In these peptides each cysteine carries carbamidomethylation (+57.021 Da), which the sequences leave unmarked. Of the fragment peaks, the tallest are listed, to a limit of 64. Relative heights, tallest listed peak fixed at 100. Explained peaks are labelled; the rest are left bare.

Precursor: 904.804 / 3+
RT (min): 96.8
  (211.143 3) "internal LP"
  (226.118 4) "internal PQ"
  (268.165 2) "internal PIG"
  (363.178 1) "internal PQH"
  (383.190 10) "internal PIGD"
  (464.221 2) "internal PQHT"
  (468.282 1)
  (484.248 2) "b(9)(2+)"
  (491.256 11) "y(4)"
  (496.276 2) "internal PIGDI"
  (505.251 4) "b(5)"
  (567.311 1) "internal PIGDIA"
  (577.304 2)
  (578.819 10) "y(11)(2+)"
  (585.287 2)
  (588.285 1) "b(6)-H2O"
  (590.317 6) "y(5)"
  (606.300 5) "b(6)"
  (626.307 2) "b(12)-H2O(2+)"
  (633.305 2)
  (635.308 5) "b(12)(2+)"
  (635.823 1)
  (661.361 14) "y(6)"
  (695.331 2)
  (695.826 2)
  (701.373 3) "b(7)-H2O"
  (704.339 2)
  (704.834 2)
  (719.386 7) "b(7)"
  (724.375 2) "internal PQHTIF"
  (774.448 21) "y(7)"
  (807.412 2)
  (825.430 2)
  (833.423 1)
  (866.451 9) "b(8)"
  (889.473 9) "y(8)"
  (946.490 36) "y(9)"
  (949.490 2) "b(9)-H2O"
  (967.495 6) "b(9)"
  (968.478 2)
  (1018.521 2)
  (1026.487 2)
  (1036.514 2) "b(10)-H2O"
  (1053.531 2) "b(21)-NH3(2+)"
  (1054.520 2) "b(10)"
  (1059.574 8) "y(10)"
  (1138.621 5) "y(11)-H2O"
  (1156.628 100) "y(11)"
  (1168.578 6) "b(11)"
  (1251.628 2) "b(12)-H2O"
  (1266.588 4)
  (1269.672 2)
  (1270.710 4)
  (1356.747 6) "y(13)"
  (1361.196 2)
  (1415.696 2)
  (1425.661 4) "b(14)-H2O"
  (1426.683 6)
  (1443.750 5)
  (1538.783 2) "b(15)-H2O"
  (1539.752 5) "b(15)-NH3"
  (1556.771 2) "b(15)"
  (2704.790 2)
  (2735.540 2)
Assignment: AAPQHTIFTSNTSSLPIGDIAVSTQR 0.99
PTMs: none | Elemental formula: C117H190N34O40 | Calculated monoisotopic mass: 2711.3879 Da | Explained intensity: 85% | Measured neutral mass: 2711.390 Da | Residues whose order the peaks leave open: A1-H5, S14-L15, S23-R26

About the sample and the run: The origin of the sample is Mytilus edulis. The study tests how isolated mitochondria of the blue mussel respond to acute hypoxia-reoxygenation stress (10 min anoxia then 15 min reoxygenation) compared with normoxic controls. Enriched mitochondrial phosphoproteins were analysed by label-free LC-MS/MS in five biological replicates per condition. Proteins were subjected to digestion with trypsin. The experiment used Q Exactive as its mass spectrometer.